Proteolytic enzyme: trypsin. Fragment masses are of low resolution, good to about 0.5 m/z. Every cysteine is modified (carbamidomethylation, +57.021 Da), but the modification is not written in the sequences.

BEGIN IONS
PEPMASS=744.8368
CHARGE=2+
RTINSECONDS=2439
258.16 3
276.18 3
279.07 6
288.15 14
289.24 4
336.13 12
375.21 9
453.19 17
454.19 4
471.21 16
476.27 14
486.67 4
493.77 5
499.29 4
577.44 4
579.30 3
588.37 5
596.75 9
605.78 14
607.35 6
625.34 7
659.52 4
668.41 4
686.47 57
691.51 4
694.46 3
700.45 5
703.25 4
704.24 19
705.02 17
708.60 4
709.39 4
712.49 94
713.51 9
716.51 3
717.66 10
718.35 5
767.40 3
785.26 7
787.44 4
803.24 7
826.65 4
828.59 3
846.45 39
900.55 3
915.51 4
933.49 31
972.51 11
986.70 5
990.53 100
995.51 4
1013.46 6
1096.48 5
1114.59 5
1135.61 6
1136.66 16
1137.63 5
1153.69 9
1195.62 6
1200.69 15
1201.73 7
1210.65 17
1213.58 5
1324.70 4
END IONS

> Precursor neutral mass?
Neutral mass: 1487.659 Da; formula: (m/z − 1.00728) × 2.

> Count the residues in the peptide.
Its length is 13 residues.

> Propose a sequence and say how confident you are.
YDGYGSCPLTVEK (99%)

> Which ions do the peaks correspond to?
990.53 y9
686.47 y6
846.45 y7
933.49 y8
1210.65 y11
471.21 a4
605.78 y11++
476.27 y4
336.13 b3
972.51 y9-H2O
375.21 y3
1153.69 y10
596.75 y11-H2O++
625.34 b6-H2O
785.26 b7-H2O
803.24 b7
1013.46 b9
1135.61 y10-H2O
1195.62 b11-H2O
279.07 b2
1213.58 b11
1096.48 b10-H2O
1114.59 b10
995.51 b9-H2O
668.41 y6-H2O
499.29 b4
1324.70 b12-H2O
577.44 y10++
915.51 y8-H2O
258.16 y2-H2O
276.18 y2

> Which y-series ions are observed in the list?
y2, y3, y4, y6, y7, y8, y9, y10 and y11.

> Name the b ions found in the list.
b2, b3, b4, b7, b9, b10 and b11.

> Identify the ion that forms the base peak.
The ion at m/z 990.53 is y9, corresponding to the last 9 residues (GSCPLTVEK), charge 1+.

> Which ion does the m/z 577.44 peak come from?
The annotation at m/z 577.44 is y10++, which stands for the last 10 residues (YGSCPLTVEK), charge 2+.